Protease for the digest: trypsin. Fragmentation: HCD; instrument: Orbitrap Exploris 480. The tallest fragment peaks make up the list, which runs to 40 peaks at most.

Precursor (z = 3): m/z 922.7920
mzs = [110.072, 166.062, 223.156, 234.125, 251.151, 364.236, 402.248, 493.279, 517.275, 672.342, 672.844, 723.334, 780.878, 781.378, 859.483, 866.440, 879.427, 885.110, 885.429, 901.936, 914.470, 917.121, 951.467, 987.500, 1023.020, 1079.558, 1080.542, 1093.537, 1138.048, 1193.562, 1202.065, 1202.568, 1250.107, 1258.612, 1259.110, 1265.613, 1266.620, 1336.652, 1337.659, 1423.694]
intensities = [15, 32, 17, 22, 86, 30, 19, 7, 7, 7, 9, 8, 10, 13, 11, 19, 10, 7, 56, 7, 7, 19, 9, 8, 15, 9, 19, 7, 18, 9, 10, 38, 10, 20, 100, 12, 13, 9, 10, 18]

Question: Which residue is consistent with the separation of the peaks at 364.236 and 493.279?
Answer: The match is glutamate (E): gap 129.043, residue mass 129.043.

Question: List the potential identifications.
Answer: IHLEDDAGKNIHSAGENVSYVDLNR
How sure: very strong, 99%

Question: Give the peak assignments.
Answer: y(3) +LNR at 402.248 | y(4) +D at 517.275 | y(7) +SYV at 866.440 | y(9) +NV at 1079.558 | y(11) +GE at 1265.613 | y(12) +A at 1336.652 | y(13) +S at 1423.694 | y(14)++ +H at 780.878 | y(22)++ at 1202.065 | y(23)++ +L at 1258.612 | b(2) +IH at 251.151 | b(3) +L at 364.236 | b(4) +E at 493.279 | b(6) +DD at 723.334 | b(10) at 1093.537 | b(12)++ +IH at 672.342 | y(16)-H2O++ at 885.429 | y(22)-NH3++ at 1193.562 | y(23)-NH3++ at 1250.107 | a(2) at 223.156 | parent-NH3+++ at 917.121 | imm(H) at 110.072 | b(12)++ isotope at 672.844 | y(14)++ isotope at 781.378 | y(11) isotope at 1266.620 | y(12) isotope at 1337.659

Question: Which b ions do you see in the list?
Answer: b2, b3, b4, b6, b10 and b12.